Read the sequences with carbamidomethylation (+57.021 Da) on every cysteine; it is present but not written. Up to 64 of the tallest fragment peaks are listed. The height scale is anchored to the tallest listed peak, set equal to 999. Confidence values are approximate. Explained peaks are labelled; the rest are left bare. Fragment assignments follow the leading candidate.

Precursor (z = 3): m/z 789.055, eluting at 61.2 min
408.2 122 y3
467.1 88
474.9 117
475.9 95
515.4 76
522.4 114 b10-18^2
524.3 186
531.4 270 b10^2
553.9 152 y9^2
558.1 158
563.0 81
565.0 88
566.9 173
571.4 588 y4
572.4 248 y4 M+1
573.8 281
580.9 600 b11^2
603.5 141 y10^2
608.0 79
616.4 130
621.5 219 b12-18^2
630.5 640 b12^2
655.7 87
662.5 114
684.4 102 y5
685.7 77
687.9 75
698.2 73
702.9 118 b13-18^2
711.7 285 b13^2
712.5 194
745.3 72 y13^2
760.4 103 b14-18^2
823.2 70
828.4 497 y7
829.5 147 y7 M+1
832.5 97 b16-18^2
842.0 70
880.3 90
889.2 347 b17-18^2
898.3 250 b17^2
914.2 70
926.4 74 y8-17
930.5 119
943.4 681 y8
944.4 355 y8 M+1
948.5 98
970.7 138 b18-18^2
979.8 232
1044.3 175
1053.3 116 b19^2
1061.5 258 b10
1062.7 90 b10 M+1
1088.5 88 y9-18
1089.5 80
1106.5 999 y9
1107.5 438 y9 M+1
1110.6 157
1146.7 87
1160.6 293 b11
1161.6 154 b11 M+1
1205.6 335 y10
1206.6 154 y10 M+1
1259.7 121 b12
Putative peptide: LPHPWSGTGQVVYN[Deamidated]GSIYFNK
Confidence: 0.95
Modified residues: deamidation on N14 | Molecular formula: C111H157N27O31 | Monoisotopic mass: 2364.1539 Da | Explained intensity: 73% | Backbone bonds with an ion: 10 of 20 | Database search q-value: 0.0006 | Order not shown by the fragments: L1-T8, G9-Q10, G15-S16, N20-K21

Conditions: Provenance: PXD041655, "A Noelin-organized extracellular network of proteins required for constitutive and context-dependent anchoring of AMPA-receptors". Species in the dataset: Mus musculus and Rattus norvegicus. Conditions of this sample: method: Orbitrap Elite, nanoLC-MS/MS, CID top-10, positive; genotype: wild type; treatment: affinity purification with anti-His-tag antibody. enzyme=trypsin. Fragmentation method: CID. MS2 resolution: low (0.5 m/z tolerance).